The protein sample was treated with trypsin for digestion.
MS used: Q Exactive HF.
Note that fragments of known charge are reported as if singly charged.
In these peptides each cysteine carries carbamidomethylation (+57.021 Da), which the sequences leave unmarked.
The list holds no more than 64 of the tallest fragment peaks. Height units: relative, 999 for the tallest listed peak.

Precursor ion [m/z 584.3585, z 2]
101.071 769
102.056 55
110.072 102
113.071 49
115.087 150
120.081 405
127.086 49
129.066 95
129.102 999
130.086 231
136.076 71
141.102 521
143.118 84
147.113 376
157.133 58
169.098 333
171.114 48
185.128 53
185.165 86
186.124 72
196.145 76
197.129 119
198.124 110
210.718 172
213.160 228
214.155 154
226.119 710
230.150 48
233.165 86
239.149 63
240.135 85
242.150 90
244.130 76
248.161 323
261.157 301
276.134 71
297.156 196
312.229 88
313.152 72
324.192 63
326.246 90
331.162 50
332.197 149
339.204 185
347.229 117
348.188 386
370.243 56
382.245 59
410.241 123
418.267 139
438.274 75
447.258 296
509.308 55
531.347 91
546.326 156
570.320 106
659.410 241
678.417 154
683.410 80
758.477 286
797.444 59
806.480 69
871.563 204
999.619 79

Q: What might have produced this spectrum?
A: APQIVLVVSNK
Confidence: 99%
Competing matches: none found

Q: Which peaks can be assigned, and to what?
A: {"147.113": "y1", "261.157": "y2", "348.188": "y3", "447.258": "y4", "546.326": "y5", "659.410": "y6", "758.477": "y7", "871.563": "y8", "999.619": "y9", "169.098": "b2", "297.156": "b3", "410.241": "b4", "509.308": "b5", "129.102": "y1-H2O", "130.086": "y1-NH3", "244.130": "y2-NH3", "331.162": "y3-NH3", "141.102": "a2", "382.245": "a4", "312.229": "internal VLV", "326.246": "internal IVL", "339.204": "internal PQI", "438.274": "internal PQIV", "101.071": "imm(Q)"}

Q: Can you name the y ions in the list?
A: y1, y2, y3, y4, y5, y6, y7, y8 and y9.